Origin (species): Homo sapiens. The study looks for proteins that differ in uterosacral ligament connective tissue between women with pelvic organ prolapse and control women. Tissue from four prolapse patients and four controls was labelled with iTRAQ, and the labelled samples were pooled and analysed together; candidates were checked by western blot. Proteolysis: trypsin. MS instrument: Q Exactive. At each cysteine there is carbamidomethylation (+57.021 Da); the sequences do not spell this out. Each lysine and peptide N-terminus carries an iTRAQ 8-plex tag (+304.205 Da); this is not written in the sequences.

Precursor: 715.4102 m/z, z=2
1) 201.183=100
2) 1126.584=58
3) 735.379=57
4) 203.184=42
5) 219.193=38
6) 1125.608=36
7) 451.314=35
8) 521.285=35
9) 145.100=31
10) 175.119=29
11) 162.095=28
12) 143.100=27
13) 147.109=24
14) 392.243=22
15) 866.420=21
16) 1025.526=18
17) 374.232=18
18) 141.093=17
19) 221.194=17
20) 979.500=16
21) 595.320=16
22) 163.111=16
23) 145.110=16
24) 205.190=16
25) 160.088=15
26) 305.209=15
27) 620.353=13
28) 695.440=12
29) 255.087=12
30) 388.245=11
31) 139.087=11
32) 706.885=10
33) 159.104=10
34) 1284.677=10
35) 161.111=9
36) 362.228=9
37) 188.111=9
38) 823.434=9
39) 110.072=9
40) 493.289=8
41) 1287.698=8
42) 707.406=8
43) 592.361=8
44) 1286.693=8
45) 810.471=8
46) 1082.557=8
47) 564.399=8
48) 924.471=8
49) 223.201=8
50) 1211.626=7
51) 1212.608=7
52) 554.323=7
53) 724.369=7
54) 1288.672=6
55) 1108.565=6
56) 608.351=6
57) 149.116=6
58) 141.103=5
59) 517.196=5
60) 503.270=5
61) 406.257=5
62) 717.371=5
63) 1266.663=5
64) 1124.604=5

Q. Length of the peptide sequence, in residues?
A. Its length is 7 residues.

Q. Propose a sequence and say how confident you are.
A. SEVDMLK (prob. 99%)

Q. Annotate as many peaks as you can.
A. {"y1": 451.314, "y2": 564.399, "y3": 695.440, "y4": 810.471, "b1": 392.243, "b2": 521.285, "b3": 620.353, "b4": 735.379, "b5": 866.420, "b6": 979.500, "b2-18": 503.270, "b4-18": 717.371, "a2": 493.289, "a3": 592.361, "tag ion": 305.209}

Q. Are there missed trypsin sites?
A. No site was missed.